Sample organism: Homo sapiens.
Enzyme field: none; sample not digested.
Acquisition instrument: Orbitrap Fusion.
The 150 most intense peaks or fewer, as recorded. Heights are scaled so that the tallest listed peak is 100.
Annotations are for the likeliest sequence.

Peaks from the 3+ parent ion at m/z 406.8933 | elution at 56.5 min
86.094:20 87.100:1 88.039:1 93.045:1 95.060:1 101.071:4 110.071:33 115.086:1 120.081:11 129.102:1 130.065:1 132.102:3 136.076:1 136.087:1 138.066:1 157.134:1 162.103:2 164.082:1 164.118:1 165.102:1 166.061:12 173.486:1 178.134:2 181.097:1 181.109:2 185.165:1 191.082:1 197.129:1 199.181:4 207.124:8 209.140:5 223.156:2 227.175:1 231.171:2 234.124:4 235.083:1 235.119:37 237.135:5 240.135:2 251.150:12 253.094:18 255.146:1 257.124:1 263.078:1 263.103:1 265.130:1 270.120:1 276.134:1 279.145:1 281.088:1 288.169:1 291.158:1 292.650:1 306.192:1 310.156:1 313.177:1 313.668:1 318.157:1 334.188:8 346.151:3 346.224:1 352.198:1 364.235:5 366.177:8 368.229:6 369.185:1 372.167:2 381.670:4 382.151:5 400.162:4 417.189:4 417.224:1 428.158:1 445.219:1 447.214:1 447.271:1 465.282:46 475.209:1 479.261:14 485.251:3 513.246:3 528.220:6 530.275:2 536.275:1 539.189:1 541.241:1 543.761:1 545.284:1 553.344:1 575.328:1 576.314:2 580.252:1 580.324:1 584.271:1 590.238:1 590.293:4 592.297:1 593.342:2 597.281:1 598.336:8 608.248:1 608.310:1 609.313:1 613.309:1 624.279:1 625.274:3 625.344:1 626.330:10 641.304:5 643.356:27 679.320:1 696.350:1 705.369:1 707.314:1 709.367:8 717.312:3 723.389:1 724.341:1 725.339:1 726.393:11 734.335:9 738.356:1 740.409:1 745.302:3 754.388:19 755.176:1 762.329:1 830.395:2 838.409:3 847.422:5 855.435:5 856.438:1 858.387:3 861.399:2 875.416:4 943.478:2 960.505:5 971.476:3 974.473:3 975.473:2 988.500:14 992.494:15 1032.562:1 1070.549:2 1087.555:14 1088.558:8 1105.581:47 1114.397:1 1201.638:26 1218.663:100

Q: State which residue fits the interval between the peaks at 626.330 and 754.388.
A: Spacing 128.058 -> glutamine (Q), residue mass 128.059.

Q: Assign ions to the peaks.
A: y1 132.102, y2 231.171, y3 368.229, y4 465.282, y5 593.342, y6 740.409, y7 855.435, y8 992.494, y9 1105.581, b2 227.175, b3 364.235, b4 479.261, b4++ 240.135, b5 626.330, b5++ 313.668, b6 754.388, b8 988.500, y4-H2O 447.271, y5-NH3 576.314, y6-NH3 723.389, y7-NH3 838.409, b3-H2O 346.224, b6-NH3++ 369.185, b8-NH3 971.476, b9-NH3 1070.549, a2 199.181, a5 598.336, a6 726.393, a8 960.505, precursor 1218.663, int. PH-CO 207.124, int. HV-CO 209.140, int. IH-CO 223.156, int. PH 235.119, int. HV 237.135, int. IH 251.150, int. HD 253.094, int. DF 263.103, int. FQ 276.134, int. PHV 334.188, int. IHD 366.177, int. HDF 400.162, int. IHDF 513.246, int. HDFQ 528.220, imm(D) 88.039, imm(Q) 101.071, imm(H) 110.071, imm(F) 120.081, y7 isotope 856.438

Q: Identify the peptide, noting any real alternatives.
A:
1. IIHDFQPHVI, confident, 99%